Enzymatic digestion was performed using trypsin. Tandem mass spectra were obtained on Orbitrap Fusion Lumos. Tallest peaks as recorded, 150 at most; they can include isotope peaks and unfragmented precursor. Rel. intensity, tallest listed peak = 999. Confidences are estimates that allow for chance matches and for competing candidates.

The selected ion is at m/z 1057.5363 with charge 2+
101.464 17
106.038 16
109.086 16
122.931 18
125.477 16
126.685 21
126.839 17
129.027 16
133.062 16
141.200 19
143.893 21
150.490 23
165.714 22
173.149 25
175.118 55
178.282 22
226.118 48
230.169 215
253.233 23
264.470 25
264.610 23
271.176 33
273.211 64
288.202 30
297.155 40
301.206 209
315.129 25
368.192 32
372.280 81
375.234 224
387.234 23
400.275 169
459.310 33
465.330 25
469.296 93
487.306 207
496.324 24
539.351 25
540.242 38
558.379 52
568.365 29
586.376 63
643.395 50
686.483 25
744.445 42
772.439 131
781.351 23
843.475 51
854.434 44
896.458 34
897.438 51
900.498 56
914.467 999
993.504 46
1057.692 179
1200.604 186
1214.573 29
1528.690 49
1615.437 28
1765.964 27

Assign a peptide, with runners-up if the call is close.
[TMT6plex]-AVSVGEAGGAGDPGAAAGDSLR
Confidence: 99%

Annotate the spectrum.
ion	m/z
y1	175.118
internal-PGA	226.118
intact tag	230.169
y2-NH3	271.176
a1	273.211
y2	288.202
internal-PGAA	297.155
b1	301.206
internal-GEAG	315.129
internal-PGAAA	368.192
a2	372.280
y3	375.234
b2	400.275
a3	459.310
b3-H2O	469.296
b3	487.306
a4	558.379
b4-H2O	568.365
b4	586.376
b5	643.395
a6	744.445
b6	772.439
b7	843.475
y10-H2O	896.458
y10-NH3	897.438
b8	900.498
y10	914.467
b12	1200.604
y14	1214.573
y18	1528.690